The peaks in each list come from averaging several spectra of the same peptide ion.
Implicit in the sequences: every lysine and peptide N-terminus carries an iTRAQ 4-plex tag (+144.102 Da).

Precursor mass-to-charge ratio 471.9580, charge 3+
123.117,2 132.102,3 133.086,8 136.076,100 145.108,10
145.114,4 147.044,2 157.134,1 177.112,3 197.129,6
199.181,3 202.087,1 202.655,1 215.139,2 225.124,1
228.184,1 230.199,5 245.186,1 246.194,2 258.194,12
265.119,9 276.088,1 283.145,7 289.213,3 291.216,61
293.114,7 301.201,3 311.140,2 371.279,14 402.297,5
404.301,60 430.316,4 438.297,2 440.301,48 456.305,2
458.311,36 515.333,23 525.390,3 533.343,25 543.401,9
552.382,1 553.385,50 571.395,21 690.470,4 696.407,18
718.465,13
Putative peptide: LLSIFYELK [99%]
Mods: only the fixed ones; Monoisotopic mass: 1412.8523 Da; Explained intensity: 90%; Cleavages seen: 8 of 8; Order not fixed by the main ion series: none
Peak identities: 136.076 Y immonium | 145.108 whole tag | 202.655 y2 2+ | 230.199 a1 | 258.194 b1 | 265.119 YE-CO internal | 283.145 FY-CO internal | 291.216 y1 | 293.114 YE internal | 311.140 FY internal | 371.279 b2 | 404.301 y2 | 430.316 a3 | 440.301 b3-H2O | 458.311 b3 | 515.333 y3-H2O | 533.343 y3 | 543.401 a4 | 553.385 b4-H2O | 571.395 b4 | 690.470 a5 | 696.407 y4 | 718.465 b5

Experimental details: The sample comes from Plasmodium falciparum. Fragmentation mode: HCD.